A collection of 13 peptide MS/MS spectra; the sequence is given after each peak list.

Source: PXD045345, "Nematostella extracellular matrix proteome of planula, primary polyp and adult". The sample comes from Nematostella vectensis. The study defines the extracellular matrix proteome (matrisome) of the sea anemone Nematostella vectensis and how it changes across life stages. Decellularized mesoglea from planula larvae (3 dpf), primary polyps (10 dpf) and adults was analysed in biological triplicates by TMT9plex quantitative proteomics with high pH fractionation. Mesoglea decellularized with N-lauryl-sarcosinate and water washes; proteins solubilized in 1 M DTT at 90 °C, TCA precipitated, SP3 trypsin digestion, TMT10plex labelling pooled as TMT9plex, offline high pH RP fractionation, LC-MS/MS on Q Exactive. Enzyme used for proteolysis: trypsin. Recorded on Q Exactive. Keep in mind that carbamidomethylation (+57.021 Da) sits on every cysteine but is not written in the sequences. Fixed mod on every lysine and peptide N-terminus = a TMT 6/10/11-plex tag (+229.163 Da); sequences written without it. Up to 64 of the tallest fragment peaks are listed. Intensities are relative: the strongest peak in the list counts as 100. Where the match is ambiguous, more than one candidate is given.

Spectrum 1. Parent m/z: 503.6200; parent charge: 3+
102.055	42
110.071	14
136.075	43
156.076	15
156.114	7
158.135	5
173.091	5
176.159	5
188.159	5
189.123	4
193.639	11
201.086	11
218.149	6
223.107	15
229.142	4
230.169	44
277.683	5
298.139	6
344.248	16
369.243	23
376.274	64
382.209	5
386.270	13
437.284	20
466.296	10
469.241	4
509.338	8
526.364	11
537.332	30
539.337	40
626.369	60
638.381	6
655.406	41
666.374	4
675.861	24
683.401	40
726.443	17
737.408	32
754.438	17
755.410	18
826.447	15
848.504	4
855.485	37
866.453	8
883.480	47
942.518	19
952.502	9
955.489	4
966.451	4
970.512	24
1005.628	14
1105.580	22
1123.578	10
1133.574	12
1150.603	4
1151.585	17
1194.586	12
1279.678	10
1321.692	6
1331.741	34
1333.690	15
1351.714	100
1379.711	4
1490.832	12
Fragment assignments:
y1 +K	376.27
y2 +Y	539.34
y3 +S	626.37
y4 +E	755.41
y5 +A	826.45
y6 +E	955.49
y8 +PA	1123.58
b1 +R	386.27
b1++	193.64
b3++ +PA	277.68
b4 +E	683.40
b5 +A	754.44
b6 +E	883.48
b7 +S	970.51
b8 +Y	1133.57
y6-H2O++	469.24
b2-NH3	466.30
b3-NH3	537.33
b4-NH3	666.37
b5-NH3	737.41
b6-NH3	866.45
b7-H2O	952.50
a3	526.36
a4	655.41
a5	726.44
a6	855.49
a7	942.52
a8	1105.58
internal-AE-CO	173.09
internal-AE	201.09
internal-PAE	298.14
imm(E)	102.06
imm(Y)	136.08
intact tag	230.17
ID: RPAEAESYK
Assignment confidence: 99%
Close rivals: none close
Monoisotopic mass: 1507.8400 Da
Residues the ladder does not order: P2-A3

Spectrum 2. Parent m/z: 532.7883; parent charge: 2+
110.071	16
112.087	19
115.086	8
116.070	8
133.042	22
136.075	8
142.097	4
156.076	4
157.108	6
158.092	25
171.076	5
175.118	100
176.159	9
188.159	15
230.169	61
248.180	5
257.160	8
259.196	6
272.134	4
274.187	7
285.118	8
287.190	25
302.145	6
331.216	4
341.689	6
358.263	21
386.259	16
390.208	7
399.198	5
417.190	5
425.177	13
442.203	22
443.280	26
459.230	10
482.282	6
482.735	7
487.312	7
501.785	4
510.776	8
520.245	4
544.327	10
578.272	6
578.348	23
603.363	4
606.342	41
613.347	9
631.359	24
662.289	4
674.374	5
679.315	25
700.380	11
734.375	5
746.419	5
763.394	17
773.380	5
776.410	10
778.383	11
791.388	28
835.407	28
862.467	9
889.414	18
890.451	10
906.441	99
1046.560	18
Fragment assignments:
y1 +R	175.12
y2 +V	274.19
y5 +GSC	578.27
y6 +T	679.32
y7 +V	778.38
b1 +G	287.19
b2 +V	386.26
b4 +TG	544.33
b5 +S	631.36
b6 +C	791.39
b7 +V	890.45
y1-H2O	157.11
y1-NH3	158.09
y2-NH3	257.16
y3-NH3	417.19
y6-NH3	662.29
b5-H2O	613.35
b6-H2O	773.38
a1	259.20
a2	358.26
a5	603.36
a6	763.39
a7	862.47
imm(R-NH3)	112.09
imm(C(cam))	133.04
intact tag	230.17
ID: GVTGSCVR
Assignment confidence: 99%
Close rivals: none close
Monoisotopic mass: 1063.5647 Da
Residues the ladder does not order: none

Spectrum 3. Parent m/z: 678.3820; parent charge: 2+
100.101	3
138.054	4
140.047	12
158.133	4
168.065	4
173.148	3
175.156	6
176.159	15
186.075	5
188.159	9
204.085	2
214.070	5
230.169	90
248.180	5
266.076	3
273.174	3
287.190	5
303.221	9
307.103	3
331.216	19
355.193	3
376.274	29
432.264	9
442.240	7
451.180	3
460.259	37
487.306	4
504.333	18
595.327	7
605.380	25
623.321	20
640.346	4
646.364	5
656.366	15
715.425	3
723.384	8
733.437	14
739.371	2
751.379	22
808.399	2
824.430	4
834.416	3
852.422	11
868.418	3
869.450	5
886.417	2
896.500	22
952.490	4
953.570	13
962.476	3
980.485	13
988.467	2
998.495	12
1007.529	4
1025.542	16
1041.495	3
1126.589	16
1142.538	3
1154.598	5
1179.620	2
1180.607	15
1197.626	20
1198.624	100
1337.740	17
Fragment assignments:
y1 +K	376.27
y2 +Q	504.33
y3 +T	605.38
y4 +Q	733.44
y5 +Y	896.50
y6 +E	1025.54
b1 +T	331.22
b2 +E	460.26
b3 +Y	623.32
b4 +Q	751.38
b5 +T	852.42
b6 +Q	980.49
y2-NH3	487.31
y4-H2O	715.43
y6-H2O	1007.53
b5-H2O	834.42
b6-H2O	962.48
a1	303.22
a2	432.26
a3	595.33
a4	723.38
a5	824.43
a6	952.49
intact tag	230.17
ID: TEYQTQK
Assignment confidence: 99%
Close rivals: none close
Monoisotopic mass: 1354.7498 Da
Residues the ladder does not order: none

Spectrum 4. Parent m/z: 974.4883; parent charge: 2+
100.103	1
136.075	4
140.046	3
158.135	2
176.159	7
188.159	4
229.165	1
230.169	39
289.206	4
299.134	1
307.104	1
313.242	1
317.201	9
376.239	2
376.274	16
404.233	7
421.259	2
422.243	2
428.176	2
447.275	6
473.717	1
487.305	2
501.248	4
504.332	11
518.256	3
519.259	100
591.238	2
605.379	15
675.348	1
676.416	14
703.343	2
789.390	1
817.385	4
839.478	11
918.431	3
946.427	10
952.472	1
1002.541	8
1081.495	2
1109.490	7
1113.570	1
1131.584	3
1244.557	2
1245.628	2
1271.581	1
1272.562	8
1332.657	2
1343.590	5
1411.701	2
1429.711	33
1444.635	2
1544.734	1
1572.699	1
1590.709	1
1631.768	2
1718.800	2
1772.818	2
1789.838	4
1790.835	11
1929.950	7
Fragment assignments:
y1 +K	376.27
y2 +Q	504.33
y3 +T	605.38
y4 +A	676.42
y5 +Y	839.48
y6 +Y	1002.54
y7 +E	1131.58
y8 +N	1245.63
y9 +S	1332.66
y10 +P	1429.71
y11 +D	1544.73
y12 +S	1631.77
b1 +S	317.20
b2 +S	404.23
b3 +D	519.26
b5 +PS	703.34
b6 +N	817.39
b7 +E	946.43
b8 +Y	1109.49
b9 +Y	1272.56
b10 +A	1343.59
b11 +T	1444.64
b12 +Q	1572.70
y2-NH3	487.31
y7-H2O	1113.57
y10-H2O	1411.70
b3-H2O	501.25
a1	289.21
a2	376.24
a5	675.35
a6	789.39
a7	918.43
a8	1081.50
a9	1244.56
internal-PSN	299.13
internal-PSNE	428.18
internal-PSNEY	591.24
imm(Y)	136.08
intact tag	230.17
ID: SSDPSNEYYATQK
Assignment confidence: 99%
Close rivals: none close
Monoisotopic mass: 1946.9627 Da
Residues the ladder does not order: none

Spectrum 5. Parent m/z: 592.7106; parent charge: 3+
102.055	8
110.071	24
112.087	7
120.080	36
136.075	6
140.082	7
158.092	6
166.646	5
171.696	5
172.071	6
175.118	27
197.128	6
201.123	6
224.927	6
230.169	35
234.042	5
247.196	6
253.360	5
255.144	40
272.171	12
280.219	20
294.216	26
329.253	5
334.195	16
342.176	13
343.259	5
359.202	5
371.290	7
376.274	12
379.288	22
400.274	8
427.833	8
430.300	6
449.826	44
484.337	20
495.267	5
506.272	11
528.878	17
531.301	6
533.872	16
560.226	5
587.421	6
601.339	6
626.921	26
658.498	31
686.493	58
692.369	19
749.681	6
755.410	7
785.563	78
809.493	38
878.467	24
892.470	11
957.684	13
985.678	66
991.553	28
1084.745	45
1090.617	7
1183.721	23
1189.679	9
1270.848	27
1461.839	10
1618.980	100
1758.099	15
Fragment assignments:
y1 +R	175.12
y2 +P	272.17
y3 +S	359.20
y4 +F	506.27
y6 +VS	692.37
y8 +SV	878.47
y9 +L	991.55
y10 +V	1090.62
y11 +V	1189.68
b1 +K	587.42
b1++	294.22
b2 +V	686.49
b3 +V	785.56
b4++ +L	449.83
b5 +S	985.68
b6 +V	1084.75
b8 +VS	1270.85
y1-NH3	158.09
y2-NH3	255.14
y3-NH3	342.18
b5-H2O++	484.34
b6-H2O++	533.87
b8-H2O++	626.92
a2	658.50
a5	957.68
internal-LS	201.12
imm(R-NH3)	112.09
imm(F)	120.08
intact tag	230.17
ID: KVVLSVVSFSPR
Assignment confidence: 99%
Close rivals: none close
Monoisotopic mass: 1775.1075 Da
Residues the ladder does not order: V7-S8

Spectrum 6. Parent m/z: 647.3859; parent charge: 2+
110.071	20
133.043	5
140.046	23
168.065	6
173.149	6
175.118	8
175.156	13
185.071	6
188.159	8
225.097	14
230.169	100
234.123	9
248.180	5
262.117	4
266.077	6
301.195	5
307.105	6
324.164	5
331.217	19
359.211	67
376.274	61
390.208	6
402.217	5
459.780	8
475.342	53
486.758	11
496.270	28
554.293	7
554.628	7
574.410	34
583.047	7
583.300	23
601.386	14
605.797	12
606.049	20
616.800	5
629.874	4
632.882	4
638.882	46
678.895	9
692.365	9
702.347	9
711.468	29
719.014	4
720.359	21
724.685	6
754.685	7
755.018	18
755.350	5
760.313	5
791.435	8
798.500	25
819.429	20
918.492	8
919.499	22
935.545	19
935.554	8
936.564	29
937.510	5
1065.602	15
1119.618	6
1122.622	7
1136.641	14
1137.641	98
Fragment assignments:
y1 +K	376.27
y2 +V	475.34
y3 +V	574.41
y4 +H	711.47
y5 +S	798.50
y6 +H	935.55
b1 +E	359.21
b2 +H	496.27
b3 +S	583.30
b4 +H	720.36
b5 +V	819.43
b6 +V	918.49
b4-H2O	702.35
a1	331.22
a4	692.37
a5	791.44
internal-HS	225.10
internal-SHV	324.16
imm(H)	110.07
intact tag	230.17
ID: EHSHVVK
Assignment confidence: 99%
Close rivals: none close
Monoisotopic mass: 1292.7607 Da
Residues the ladder does not order: none

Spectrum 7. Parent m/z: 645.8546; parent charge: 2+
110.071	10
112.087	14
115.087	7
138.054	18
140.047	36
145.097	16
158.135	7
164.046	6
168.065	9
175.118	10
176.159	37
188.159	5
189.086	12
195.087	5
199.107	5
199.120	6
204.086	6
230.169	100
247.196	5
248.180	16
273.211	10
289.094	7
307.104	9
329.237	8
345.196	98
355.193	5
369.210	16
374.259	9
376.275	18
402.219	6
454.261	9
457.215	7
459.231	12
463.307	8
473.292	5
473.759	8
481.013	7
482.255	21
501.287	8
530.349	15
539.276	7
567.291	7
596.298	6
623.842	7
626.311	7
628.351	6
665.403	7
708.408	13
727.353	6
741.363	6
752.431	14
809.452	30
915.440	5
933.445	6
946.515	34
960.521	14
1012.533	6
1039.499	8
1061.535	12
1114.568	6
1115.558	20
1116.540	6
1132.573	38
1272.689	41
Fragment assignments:
y1 +K	376.28
y2 +S	463.31
y4 +TT	665.40
y5 +S	752.43
y6 +G	809.45
y7 +H	946.52
y7++	473.76
b1 +D	345.20
b2 +H	482.26
b3 +G	539.28
b4 +S	626.31
b5 +T	727.35
b7 +TS	915.44
a2	454.26
imm(H)	110.07
intact tag	230.17
ID: DHGSTTSK
Assignment confidence: 99%
Close rivals: none close
Monoisotopic mass: 1289.6981 Da
Residues the ladder does not order: none

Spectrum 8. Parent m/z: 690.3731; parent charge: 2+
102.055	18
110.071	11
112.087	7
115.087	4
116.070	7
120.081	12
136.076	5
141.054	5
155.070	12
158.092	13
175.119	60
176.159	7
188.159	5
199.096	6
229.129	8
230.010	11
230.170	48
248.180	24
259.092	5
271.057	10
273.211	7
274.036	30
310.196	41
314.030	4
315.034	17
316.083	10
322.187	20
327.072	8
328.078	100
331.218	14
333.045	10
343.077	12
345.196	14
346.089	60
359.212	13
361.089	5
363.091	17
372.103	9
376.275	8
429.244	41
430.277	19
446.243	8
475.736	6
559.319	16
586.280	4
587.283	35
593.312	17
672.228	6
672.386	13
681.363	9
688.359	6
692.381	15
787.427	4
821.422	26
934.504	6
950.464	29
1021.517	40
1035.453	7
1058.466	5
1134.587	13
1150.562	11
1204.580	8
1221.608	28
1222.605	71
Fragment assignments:
y1 +R	175.12
y4 +ALA	430.28
y5 +E	559.32
y6 +E	688.36
y7 +V	787.43
y8 +F	934.50
b1 +E	359.21
b2 +S	446.24
b3 +F	593.31
b4 +V	692.38
b5 +E	821.42
b6 +E	950.46
b8 +AL	1134.59
y1-NH3	158.09
y2-NH3	229.13
a1	331.22
p-H2O++	681.36
imm(E)	102.06
imm(R-NH3)	112.09
imm(F)	120.08
intact tag	230.17
ID: ESFVEEALAR
Assignment confidence: 99%
Close rivals: none close
Monoisotopic mass: 1378.7295 Da
Residues the ladder does not order: A7-L8

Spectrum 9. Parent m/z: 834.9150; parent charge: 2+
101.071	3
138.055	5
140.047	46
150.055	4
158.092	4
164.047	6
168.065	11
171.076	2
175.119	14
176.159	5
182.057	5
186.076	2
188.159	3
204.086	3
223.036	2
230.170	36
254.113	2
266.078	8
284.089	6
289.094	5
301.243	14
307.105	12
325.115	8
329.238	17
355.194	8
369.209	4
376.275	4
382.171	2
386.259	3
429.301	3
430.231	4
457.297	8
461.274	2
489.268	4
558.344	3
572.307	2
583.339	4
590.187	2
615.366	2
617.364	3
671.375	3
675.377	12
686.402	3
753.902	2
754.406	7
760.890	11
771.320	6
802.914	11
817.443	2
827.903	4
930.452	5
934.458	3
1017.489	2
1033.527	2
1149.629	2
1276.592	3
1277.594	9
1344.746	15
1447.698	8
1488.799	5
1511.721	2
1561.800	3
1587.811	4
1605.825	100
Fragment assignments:
y1 +R	175.12
y6	675.38
y9 +SGD	934.46
y10 +V	1033.53
b1 +V	329.24
b2 +C	489.27
y1-NH3	158.09
y12-CH4SO	1276.59
b3-CH4SO	572.31
b4-CH4SO	671.38
b7-CH4SO	930.45
b8-CH4SO	1017.49
a1	301.24
a2	461.27
p-CH4SO++	802.91
imm(Q)	101.07
intact tag	230.17
ID: VCM(+15.99)VSGDSIQTAR
Assignment confidence: 90%
Close rivals: none close
Monoisotopic mass: 1667.8174 Da
Residues the ladder does not order: S5-D7, S8-A12

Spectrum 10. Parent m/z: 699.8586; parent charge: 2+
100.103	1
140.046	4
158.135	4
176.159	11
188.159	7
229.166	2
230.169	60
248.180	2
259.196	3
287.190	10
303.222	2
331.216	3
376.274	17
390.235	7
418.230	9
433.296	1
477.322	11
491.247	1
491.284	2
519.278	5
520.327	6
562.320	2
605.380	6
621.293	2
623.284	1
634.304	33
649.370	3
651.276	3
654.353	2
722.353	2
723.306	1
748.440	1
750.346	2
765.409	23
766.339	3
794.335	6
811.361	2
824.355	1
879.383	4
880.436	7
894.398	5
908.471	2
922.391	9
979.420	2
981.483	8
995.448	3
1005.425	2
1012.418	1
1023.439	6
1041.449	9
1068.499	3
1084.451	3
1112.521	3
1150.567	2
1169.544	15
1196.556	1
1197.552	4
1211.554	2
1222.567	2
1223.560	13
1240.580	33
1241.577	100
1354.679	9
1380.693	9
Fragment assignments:
y1 +K	376.27
y3 +GS	520.33
y4 +E	649.37
y5 +V	748.44
y6 +C	908.47
y7 +C	1068.50
b1 +T	331.22
b2 +C	491.25
b3 +C	651.28
b4 +V	750.35
b5 +E	879.38
b7 +GS	1023.44
b7-H2O	1005.43
a1	303.22
a3	623.28
a4	722.35
a7	995.45
intact tag	230.17
ID: TCCVEGSK
Assignment confidence: 90%
Close rivals: none close
Monoisotopic mass: 1397.7049 Da
Residues the ladder does not order: G6-S7

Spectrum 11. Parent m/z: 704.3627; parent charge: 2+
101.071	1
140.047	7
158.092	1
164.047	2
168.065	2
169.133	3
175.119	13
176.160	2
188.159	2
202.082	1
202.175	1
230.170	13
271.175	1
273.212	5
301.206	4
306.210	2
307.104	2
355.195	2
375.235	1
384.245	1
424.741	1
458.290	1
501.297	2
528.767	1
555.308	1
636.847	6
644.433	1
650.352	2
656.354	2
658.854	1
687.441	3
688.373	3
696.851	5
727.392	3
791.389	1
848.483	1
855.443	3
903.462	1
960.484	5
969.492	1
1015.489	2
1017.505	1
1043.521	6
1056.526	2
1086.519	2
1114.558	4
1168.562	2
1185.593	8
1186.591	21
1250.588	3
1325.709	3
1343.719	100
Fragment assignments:
y1 +R	175.12
y3 +SI	375.24
y6 +AQN	688.37
y8 +NT	903.46
y9 +G	960.48
b1 +A	301.21
b6	791.39
y1-NH3	158.09
y2-NH3	271.18
y10-CH4SO	1043.52
b2-CH4SO	384.25
b4-CH4SO	555.31
b5-CH4SO	656.35
b6-CH4SO	727.39
b8-CH4SO	969.49
b8-H2O	1015.49
b9-CH4SO	1056.53
a1	273.21
imm(Q)	101.07
intact tag	230.17
ID: AM(+15.99)GNTAQNSIR
Assignment confidence: 90%
Close rivals: none close
Monoisotopic mass: 1406.7139 Da
Residues the ladder does not order: N4-T5, Q7-N8, S9-I10

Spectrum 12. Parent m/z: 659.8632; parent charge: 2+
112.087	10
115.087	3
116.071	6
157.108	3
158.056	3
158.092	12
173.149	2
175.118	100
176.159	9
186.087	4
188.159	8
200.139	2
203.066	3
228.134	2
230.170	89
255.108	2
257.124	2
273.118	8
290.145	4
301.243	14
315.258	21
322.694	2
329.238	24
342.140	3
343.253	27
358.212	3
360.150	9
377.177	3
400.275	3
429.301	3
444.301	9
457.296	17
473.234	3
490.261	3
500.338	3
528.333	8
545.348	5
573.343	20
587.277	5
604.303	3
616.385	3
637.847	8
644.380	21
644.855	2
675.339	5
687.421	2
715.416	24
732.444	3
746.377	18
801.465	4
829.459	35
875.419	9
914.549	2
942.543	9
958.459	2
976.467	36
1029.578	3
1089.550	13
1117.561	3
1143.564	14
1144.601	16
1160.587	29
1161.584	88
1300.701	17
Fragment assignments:
y1 +R	175.12
y2 +D	290.15
y3 +S	377.18
y4 +L	490.26
y5 +N	604.30
y6 +A	675.34
y7 +A	746.38
y8 +E	875.42
y9 +T	976.47
b1 +L	343.25
b2 +T	444.30
b3 +E	573.34
b4 +A	644.38
b5 +A	715.42
b6 +N	829.46
b7 +L	942.54
b8 +S	1029.58
b9 +D	1144.60
y1-H2O	157.11
y1-NH3	158.09
y2-NH3	273.12
y3-NH3	360.15
y4-NH3	473.23
y5-NH3	587.28
y9-H2O	958.46
a1	315.26
a3	545.35
a4	616.39
a5	687.42
a6	801.47
a7	914.55
internal-AN	186.09
internal-NL-CO	200.14
internal-SD	203.07
internal-NL	228.13
internal-AAN	257.12
imm(R-NH3)	112.09
intact tag	230.17
ID: LTEAANLSDR
Assignment confidence: 99%
Close rivals: none close
Monoisotopic mass: 1317.7091 Da
Residues the ladder does not order: none

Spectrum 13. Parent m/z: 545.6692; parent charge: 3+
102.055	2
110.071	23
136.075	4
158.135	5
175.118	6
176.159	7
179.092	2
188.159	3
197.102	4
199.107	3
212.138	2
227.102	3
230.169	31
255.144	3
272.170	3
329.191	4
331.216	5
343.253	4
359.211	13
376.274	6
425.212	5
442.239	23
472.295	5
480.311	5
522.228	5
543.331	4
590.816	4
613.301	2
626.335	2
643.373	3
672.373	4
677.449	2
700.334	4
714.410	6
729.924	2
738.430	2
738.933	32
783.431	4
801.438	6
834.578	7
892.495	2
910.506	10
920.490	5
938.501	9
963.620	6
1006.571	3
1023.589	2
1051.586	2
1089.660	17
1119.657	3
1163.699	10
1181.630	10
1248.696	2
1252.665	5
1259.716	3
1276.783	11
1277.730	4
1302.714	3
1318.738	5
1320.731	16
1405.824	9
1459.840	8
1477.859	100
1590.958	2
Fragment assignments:
y1 +K	376.27
y3 +TK	834.58
y4 +E	963.62
y6 +AE	1163.70
y7 +I	1276.78
b1 +E	359.21
b2 +I	472.30
b3 +A	543.33
b4 +E	672.37
b7 +ETK	1259.72
a1	331.22
imm(E)	102.06
intact tag	230.17
ID: EIAEETKK
Assignment confidence: 90%
Close rivals: none close
Monoisotopic mass: 1633.9859 Da
Residues the ladder does not order: T6-K7